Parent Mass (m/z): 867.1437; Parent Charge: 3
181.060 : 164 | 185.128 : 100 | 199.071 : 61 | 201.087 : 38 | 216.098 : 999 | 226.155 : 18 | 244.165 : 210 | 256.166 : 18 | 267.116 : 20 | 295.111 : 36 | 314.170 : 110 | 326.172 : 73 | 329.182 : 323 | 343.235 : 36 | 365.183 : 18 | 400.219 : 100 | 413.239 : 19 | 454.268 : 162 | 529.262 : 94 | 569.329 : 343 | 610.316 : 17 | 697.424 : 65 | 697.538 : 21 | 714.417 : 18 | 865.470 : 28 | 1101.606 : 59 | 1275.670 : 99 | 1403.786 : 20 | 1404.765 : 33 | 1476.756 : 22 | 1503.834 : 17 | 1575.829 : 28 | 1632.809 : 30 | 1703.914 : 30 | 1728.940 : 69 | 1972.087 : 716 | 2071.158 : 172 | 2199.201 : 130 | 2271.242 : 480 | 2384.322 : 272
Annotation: y2 +PK = 244.165; y3 +V = 343.235; y5 +PE = 569.329; y6 +K = 697.424; y16 = 1972.087; y17 +V = 2071.158; y19 +AE = 2271.242; y20 +L = 2384.322; b2 +SQ = 216.098; b3 +L = 329.182; b4 +A = 400.219; b5 +E = 529.262; y2-H2O = 226.155; y4-H2O = 454.268; b2-NH3 = 199.071; b6-H2O = 610.316; internal LA = 185.128; internal AE = 201.087; internal LAE = 314.170; internal EVP = 326.172; internal LAEV = 413.239
Top hit: SQLAEVPYQEIRDIFLKPEVPK
Chance of being right: 0.90
Modifications: none | Formula: C120H191N29O35 | Monoisotopic mass: 2598.4057 Da | Explained intensity: 84% | Cleavages seen: 9 of 21 | Species: Nitrososphaera viennensis | Measured neutral mass: 2598.409 Da

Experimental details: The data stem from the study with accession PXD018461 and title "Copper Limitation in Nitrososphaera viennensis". Sample from Nitrososphaera viennensis EN76. Recorded for this sample: strain: EN76; material: cells; treatment: copper limitation (TETA chelator); time: 13 days; extract: TRIzol protein extract. enzyme=trypsin. Instrument for these spectra: Q Exactive Plus. Fragment peaks have been charge-reduced to 1+ wherever their charge could be determined.